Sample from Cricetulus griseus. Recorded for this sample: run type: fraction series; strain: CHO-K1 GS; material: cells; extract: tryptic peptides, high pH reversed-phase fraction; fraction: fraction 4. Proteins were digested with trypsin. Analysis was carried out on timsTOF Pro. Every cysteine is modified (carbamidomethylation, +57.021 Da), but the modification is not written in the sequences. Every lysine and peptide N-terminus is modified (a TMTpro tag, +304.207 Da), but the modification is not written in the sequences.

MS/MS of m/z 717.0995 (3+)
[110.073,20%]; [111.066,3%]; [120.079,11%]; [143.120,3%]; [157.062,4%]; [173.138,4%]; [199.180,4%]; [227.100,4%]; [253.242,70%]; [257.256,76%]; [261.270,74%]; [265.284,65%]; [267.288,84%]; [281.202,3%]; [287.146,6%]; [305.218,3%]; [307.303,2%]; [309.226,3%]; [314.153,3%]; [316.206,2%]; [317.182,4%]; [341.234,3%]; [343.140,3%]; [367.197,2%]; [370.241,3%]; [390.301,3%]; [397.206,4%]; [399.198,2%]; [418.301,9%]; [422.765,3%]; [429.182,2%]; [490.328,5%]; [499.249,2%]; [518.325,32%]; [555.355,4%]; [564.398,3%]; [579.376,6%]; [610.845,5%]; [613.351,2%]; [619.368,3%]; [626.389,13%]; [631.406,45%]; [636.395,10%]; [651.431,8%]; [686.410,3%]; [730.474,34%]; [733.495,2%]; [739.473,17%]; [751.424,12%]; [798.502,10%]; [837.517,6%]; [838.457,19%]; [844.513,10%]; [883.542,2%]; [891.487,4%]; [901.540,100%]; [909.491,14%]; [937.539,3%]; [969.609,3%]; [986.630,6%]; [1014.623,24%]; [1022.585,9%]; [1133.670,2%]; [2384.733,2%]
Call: NVIVNGLILASDGQK, very strong, 99%
Precursor mass error: +0.1 ppm
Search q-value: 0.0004
Source protein: Isoleucine--tRNA ligase, cytoplasmic (Iars1, G3HP24)
Residues: 586-600
Taxon: Cricetulus griseus
Precursor neutral mass: 2148.277 Da
Ion assignments:
[110.073,20%] = ?; [111.066,3%] = ?; [120.079,11%] = ?; [143.120,3%] = ?; [157.062,4%] = ?; [173.138,4%] = ?; [199.180,4%] = ?; [227.100,4%] = ?; [253.242,70%] = ?; [257.256,76%] = ?; [261.270,74%] = ?; [265.284,65%] = ?; [267.288,84%] = ?; [281.202,3%] = ?; [287.146,6%] = ?; [305.218,3%] = ?; [307.303,2%] = ?; [309.226,3%] = ?; [314.153,3%] = ?; [316.206,2%] = ?; [317.182,4%] = ?; [341.234,3%] = ?; [343.140,3%] = ?; [367.197,2%] = ?; [370.241,3%] = ?; [390.301,3%] = ?; [397.206,4%] = ?; [399.198,2%] = ?; [418.301,9%] = ?; [422.765,3%] = ?; [429.182,2%] = ?; [490.328,5%] = a2; [499.249,2%] = ?; [518.325,32%] = b2; [555.355,4%] = ?; [564.398,3%] = ?; [579.376,6%] = y2; [610.845,5%] = ?; [613.351,2%] = ?; [619.368,3%] = y3-NH3; [626.389,13%] = ?; [631.406,45%] = b3; [636.395,10%] = y3; [651.431,8%] = ?; [686.410,3%] = ?; [730.474,34%] = b4; [733.495,2%] = ?; [739.473,17%] = ?; [751.424,12%] = y4; [798.502,10%] = ?; [837.517,6%] = ?; [838.457,19%] = y5; [844.513,10%] = b5; [883.542,2%] = ?; [891.487,4%] = y6-H2O; [901.540,100%] = b6; [909.491,14%] = y6; [937.539,3%] = ?; [969.609,3%] = ?; [986.630,6%] = a7; [1014.623,24%] = b7; [1022.585,9%] = y7; [1133.670,2%] = ?; [2384.733,2%] = ?